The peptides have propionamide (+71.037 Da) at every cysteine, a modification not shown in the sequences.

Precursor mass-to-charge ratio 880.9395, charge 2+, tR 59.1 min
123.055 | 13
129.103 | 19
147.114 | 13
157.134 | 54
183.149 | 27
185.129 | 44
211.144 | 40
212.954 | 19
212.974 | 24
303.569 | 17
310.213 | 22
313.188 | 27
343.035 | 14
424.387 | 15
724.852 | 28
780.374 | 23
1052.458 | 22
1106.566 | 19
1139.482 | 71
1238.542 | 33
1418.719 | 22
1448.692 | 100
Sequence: ALQPIVSEEEW(diox)AQTK
Reliability: outside chance
Assignments:
mz,ion
129.103,y_1-H2O+
147.114,y_1+
157.134,a_2+
183.149,internal-PI-CO
185.129,b_2+
211.144,internal-PI
310.213,internal-PIV
313.188,b_3+
724.852,y_12++
780.374,y_13-NH3++
1052.458,y_8+
1139.482,y_9+
1238.542,y_10+
1448.692,y_12+

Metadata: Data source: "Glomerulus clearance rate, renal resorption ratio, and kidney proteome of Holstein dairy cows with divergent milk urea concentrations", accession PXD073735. The specimen is from Bos taurus. Recorded for this sample: strain: German Holstein; material: kidney cortex and medulla; medium: total mixed ration, 15% crude protein. Digestion was done with trypsin. MS/MS acquired on Q Exactive HF.